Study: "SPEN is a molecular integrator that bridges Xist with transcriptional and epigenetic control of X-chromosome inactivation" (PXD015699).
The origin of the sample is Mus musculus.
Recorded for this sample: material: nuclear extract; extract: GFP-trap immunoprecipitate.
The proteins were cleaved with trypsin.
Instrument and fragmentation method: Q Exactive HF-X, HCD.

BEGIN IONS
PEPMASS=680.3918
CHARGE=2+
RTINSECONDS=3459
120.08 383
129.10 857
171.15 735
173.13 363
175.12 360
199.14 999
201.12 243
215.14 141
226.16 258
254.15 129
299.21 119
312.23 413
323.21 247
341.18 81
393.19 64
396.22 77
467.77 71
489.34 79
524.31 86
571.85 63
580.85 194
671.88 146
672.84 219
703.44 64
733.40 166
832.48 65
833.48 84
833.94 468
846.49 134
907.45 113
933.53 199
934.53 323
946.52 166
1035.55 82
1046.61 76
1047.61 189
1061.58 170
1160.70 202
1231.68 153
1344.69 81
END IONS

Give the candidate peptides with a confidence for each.
#1 KGINTLINIMSR	0.99

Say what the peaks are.
- y1, 175.12
- b3, 299.21
- y3, 393.19
- b4-NH3, 396.22
- precursor-NH3(2+), 671.88
- y6, 733.40
- y7, 846.49
- y9, 1061.58
- y11, 1231.68

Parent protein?
Ribonuclease 3 (Drosha, Q5HZJ0), residues 939 to 950 (shared; other genes: 1).

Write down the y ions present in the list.
y1, y3, y6, y7, y9 and y11.

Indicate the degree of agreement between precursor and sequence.
That is an error of -1.0 ppm, since the calculated m/z is 680.3925.